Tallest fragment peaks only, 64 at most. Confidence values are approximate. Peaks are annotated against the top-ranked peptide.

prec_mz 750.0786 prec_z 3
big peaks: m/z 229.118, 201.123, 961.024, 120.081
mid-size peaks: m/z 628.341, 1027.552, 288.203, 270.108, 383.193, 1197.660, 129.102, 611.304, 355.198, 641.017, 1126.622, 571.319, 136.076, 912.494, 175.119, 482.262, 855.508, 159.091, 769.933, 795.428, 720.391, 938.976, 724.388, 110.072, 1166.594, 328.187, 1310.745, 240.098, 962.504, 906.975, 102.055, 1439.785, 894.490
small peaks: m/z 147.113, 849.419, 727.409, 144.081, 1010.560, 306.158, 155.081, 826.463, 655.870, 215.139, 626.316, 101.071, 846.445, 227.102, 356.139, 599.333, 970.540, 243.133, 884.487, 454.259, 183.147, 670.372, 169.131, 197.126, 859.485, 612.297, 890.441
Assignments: y1 +R (175.119), y2 +I (288.203), y5 +PAD(cam) (628.341), y6 +V (727.409), y7 +K (855.508), y8 +D (970.540), y9 +G (1027.552), y10 +V (1126.622), y11 +A (1197.660), y11 2+ (599.333), y12 +I (1310.745), y12 2+ (655.870), y13 +E (1439.785), y13 2+ (720.391), y14 2+ +V (769.933), y17 2+ +GDI (912.494), y18 2+ +P (961.024), y18 3+ (641.017), y19 2+ +V (1010.560), b2 +DI (229.118), b3 +V (328.187), b5 +PG (482.262), y5-NH3 2+ (306.158), a2 (201.123), internal-PG (155.081), internal-EI-CO (215.139), internal-EI (243.133), internal-PGD (270.108), internal-PGDI (383.193), internal-PGDIVE (611.304), imm. E (102.055)
Proposed peptides:
#1 DIVPGDIVEIAVGDKVPAD(cam)IR (70%)

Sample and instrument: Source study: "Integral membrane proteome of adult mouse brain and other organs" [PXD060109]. Organism: Mus musculus. The proteins underwent trypsin digestion.